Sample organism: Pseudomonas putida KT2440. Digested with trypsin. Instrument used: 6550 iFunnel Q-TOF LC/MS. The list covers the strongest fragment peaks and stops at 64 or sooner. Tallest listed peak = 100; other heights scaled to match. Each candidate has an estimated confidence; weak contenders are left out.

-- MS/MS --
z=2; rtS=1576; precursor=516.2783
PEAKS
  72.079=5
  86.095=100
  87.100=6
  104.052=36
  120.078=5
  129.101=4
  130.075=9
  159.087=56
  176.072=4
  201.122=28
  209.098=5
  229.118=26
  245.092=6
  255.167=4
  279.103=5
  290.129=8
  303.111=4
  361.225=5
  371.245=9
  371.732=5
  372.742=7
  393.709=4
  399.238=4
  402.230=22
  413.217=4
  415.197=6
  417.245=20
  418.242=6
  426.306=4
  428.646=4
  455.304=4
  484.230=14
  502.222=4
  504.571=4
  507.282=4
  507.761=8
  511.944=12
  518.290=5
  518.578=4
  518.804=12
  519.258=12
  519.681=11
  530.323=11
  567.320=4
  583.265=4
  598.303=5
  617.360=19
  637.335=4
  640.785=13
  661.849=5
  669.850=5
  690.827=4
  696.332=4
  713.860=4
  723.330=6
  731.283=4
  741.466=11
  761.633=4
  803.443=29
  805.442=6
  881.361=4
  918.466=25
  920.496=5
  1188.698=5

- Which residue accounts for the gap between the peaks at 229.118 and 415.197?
  The gap amounts to 186.079; the matching residue is tryptophan (W) at residue mass 186.079.

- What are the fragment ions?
  86.095 [imm(L/I)], 87.100 [imm(L/I) M+1], 201.122 [a2], 229.118 [b2], 393.709 [y6-NH3++], 399.238 [y3-H2O], 415.197 [b3], 417.245 [y3], 507.761 [prec-NH3++], 530.323 [y4], 617.360 [y5], 803.443 [y6], 918.466 [y7]

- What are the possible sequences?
  IDWSLLER
Confidence in the match: 99%
Runners-up: none found

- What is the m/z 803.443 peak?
  It is y6 at m/z 803.443: the last 6 residues (WSLLER), charge 1+.